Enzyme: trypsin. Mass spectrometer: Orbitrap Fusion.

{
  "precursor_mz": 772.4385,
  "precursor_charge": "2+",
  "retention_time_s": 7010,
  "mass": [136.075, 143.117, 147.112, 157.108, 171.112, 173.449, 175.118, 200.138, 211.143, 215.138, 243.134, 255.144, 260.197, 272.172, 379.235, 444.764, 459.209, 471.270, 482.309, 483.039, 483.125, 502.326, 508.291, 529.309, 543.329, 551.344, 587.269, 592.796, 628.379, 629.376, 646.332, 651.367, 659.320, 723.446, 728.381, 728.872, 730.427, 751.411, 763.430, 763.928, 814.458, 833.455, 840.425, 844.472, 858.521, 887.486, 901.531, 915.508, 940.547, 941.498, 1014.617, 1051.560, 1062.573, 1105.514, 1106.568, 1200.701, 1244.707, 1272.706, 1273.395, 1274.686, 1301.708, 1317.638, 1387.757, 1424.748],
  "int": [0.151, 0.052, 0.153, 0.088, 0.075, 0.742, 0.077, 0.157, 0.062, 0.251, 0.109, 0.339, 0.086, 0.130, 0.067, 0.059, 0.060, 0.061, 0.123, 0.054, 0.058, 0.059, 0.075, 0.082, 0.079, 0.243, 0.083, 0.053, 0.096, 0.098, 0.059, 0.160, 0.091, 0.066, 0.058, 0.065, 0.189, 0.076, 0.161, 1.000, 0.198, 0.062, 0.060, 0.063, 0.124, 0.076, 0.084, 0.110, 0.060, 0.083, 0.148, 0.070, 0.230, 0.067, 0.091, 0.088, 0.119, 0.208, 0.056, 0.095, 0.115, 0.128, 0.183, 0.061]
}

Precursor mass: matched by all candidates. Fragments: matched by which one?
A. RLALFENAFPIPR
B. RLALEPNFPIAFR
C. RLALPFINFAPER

Final answer: A, RLALFENAFPIPR. For the b and y ions, the match counts are 12 for A, 4 for B and 3 for C.

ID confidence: firm
Fragment matches: 157.108 is y1-H2O, 175.118 is y1, 255.144 is y2-NH3, 272.172 is y2, 482.309 is y4, 629.376 is y5, 730.427 is b6, 763.430 is precursor-H2O++, 763.928 is precursor-NH3++, 814.458 is y7, 844.472 is b7, 915.508 is b8, 1062.573 is b9, 1244.707 is a11, 1272.706 is b11, 1274.686 is y11, 1387.757 is y12